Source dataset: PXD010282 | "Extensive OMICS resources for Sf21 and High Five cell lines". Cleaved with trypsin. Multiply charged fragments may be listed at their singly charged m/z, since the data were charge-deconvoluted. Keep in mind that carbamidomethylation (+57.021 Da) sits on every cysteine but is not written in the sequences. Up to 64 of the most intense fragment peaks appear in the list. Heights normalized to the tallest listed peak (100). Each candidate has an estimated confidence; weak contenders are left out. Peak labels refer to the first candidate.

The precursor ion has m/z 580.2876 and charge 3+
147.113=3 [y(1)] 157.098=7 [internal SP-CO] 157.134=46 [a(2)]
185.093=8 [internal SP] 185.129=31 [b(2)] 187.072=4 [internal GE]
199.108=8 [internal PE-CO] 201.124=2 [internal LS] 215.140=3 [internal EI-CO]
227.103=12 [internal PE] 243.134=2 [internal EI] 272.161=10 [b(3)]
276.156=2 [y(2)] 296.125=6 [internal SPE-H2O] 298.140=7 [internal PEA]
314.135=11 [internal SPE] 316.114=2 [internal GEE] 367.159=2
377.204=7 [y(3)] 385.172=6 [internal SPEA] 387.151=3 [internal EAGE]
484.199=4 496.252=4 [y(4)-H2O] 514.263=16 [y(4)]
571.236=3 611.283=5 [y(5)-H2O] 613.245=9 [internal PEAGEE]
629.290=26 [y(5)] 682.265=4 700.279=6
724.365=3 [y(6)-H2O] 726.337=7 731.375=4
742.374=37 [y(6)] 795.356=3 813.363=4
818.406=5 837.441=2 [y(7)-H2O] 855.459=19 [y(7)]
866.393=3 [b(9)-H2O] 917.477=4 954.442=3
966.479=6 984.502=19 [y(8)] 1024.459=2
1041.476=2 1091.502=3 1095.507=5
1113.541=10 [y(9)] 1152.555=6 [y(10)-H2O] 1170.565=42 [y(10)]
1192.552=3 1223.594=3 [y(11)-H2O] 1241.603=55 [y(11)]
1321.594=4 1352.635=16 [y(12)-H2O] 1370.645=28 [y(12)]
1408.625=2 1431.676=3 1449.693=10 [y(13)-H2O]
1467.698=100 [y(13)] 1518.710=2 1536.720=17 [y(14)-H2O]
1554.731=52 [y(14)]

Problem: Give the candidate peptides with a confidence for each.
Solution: {"ALSPEAGEEIIDHTEK": "very high"}